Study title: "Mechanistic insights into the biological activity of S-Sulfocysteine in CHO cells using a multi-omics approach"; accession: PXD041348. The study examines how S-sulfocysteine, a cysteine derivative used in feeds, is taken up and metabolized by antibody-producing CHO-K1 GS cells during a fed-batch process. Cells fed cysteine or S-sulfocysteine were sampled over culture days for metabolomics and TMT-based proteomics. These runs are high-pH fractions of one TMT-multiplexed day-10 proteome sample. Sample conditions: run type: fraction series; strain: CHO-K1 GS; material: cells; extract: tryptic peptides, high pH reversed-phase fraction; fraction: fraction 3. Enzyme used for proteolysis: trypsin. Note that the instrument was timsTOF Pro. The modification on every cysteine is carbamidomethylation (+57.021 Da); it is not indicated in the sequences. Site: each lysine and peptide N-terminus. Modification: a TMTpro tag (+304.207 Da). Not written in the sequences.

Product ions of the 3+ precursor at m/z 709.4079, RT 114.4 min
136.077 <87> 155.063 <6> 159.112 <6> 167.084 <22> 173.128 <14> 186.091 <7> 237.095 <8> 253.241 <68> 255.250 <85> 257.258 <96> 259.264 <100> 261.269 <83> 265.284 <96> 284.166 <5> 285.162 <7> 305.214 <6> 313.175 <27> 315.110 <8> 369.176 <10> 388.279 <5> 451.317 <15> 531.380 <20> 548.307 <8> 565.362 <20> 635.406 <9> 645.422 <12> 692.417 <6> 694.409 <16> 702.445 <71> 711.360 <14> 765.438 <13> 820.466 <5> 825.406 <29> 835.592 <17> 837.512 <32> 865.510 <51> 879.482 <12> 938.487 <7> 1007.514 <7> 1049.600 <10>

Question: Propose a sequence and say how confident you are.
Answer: LINGYPSVVNAENK [99%]

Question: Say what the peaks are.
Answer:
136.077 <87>[imm(Y)] 155.063 <6>[none] 159.112 <6>[none] 167.084 <22>[none] 173.128 <14>[none] 186.091 <7>[none] 237.095 <8>[none] 253.241 <68>[none] 255.250 <85>[none] 257.258 <96>[none] 259.264 <100>[none] 261.269 <83>[none] 265.284 <96>[none] 284.166 <5>[none] 285.162 <7>[none] 305.214 <6>[cleaved tag] 313.175 <27>[none] 315.110 <8>[none] 369.176 <10>[none] 388.279 <5>[none] 451.317 <15>[y1] 531.380 <20>[b2] 548.307 <8>[none] 565.362 <20>[y2] 635.406 <9>[none] 645.422 <12>[b3] 692.417 <6>[none] 694.409 <16>[y3] 702.445 <71>[b4] 711.360 <14>[none] 765.438 <13>[y4] 820.466 <5>[none] 825.406 <29>[none] 835.592 <17>[none] 837.512 <32>[a5] 865.510 <51>[b5] 879.482 <12>[y5] 938.487 <7>[none] 1007.514 <7>[none] 1049.600 <10>[b7]

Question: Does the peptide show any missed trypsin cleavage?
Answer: No missed sites.

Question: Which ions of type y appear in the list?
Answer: y1, y2, y3, y4 and y5.